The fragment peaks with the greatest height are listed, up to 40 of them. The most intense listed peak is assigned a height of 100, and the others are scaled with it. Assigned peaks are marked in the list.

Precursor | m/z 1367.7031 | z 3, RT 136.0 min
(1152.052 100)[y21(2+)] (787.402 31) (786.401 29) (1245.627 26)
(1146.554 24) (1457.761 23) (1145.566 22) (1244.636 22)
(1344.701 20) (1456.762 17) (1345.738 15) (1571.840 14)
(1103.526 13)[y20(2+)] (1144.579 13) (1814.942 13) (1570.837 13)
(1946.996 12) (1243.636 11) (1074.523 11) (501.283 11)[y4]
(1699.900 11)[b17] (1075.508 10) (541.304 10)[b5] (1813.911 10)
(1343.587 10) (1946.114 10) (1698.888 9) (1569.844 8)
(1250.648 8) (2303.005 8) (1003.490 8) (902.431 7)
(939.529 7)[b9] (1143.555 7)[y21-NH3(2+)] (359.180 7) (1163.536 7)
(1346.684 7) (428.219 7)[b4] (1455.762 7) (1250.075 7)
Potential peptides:
1. EALNIIGDISTSTVSTPVPPPVDDTWLQSASSHSPTPQR - toss-up, 60%
Precursor neutral mass: 4100.087 Da

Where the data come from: The sample was sourced from Homo sapiens. Sample details: strain: HK-2; material: cells; treatment: sodium oxalate. Protease used: trypsin. The spectra come from Q Exactive, and fragmentation was by HCD.